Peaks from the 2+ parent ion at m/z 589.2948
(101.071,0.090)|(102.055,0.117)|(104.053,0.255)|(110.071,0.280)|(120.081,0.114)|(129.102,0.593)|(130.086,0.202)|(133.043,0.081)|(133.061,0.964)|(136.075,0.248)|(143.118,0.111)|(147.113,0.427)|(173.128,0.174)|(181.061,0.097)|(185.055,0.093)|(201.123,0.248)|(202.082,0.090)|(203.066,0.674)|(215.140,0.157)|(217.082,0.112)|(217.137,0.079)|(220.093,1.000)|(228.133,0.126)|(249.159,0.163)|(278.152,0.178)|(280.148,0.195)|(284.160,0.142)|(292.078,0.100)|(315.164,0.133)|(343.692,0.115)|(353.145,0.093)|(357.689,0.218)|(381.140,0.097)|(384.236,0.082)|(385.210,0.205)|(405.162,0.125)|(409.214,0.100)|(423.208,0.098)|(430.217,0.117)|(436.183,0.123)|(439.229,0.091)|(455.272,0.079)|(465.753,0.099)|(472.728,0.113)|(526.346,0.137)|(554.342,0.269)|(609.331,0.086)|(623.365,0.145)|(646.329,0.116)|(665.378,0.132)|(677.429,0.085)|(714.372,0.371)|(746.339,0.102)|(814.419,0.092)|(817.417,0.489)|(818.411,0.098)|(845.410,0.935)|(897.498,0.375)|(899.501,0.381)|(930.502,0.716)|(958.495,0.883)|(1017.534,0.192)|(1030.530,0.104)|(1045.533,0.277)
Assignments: Imm-Q (101.07) | Imm-M (104.05) | Imm-C(cam) (133.04) | y1 (133.06) | int(LS-CO) (173.13) | int(LS) (201.12) | y2-H2O (202.08) | y2-NH3 (203.07) | y2 (220.09) | b2 (228.13) | int(C(cam)M) (292.08) | y3-H2O (315.16) | b6 2+ (357.69) | b3 (384.24) | int(C(cam)ML) (405.16) | b7 2+ (423.21) | b4 (455.27) | a5 (526.35) | b5 (554.34) | b6 (714.37) | a7 (817.42) | b7 (845.41) | a8 (930.50) | b8 (958.50) | a9 (1017.53) | b9 (1045.53)
Candidate: VQRAVC(cam)MLSN
Probability correct: 99%
Modified residues: carbamidomethylation on C6 | Chemical formula: C47H84N16O15S2 | Monoisotopic mass: 1176.5743 Da | Backbone bonds with an ion: 8 of 9 | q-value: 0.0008 | Measured neutral mass: 1176.575 Da | Peptide ends: one end was not made by the enzyme

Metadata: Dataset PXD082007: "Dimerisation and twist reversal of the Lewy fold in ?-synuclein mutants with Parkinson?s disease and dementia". Sample organism: Homo sapiens. Recorded for this sample: material: brain; extract: sarkosyl-insoluble fraction; method: label-free LC-MS/MS, Q Exactive Plus. Digestion enzyme: trypsin. Peptides were fragmented with HCD.